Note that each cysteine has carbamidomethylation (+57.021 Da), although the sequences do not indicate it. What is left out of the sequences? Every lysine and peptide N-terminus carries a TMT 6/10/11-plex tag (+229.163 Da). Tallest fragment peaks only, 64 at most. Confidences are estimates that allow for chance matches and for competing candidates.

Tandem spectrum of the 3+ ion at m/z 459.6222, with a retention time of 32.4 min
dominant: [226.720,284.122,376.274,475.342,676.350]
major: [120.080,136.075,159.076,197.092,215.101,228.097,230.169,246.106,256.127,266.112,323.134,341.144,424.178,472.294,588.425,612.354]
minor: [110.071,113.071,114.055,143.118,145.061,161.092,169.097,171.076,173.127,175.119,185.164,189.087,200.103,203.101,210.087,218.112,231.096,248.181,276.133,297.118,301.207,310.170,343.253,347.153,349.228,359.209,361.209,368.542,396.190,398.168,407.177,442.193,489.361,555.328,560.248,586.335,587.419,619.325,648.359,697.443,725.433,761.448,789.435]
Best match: ELM(+15.99)GLLVK
Match probability: 99%
Molecular formula: C57[13C]8H115N11[15N]2O16S; Calculated monoisotopic mass: 1375.8515 Da; Precursor error: -4.8 ppm; Share of listed intensity explained: 36%; Bonds covered: 7 of 7; Order not shown by the fragments: none
Marked peaks:
  376.274 y(1)+
  475.342 y(2)+
  588.425 y(3)+
  359.209 b(1)+
  472.294 b(2)+
  619.325 b(3)+
  676.350 b(4)+
  789.435 b(5)+
  555.328 b(3)-CH4SO+
  612.354 b(4)-CH4SO+
  725.433 b(5)-CH4SO+
  648.359 a(4)+
  761.448 a(5)+
  230.169 tag ion

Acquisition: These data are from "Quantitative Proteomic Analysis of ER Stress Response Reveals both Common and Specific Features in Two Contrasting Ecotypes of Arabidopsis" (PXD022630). Species of origin: Arabidopsis thaliana. Sample details: material: whole seedlings. Digestion was done with trypsin. MS instrument: Q Exactive | fragmentation: HCD.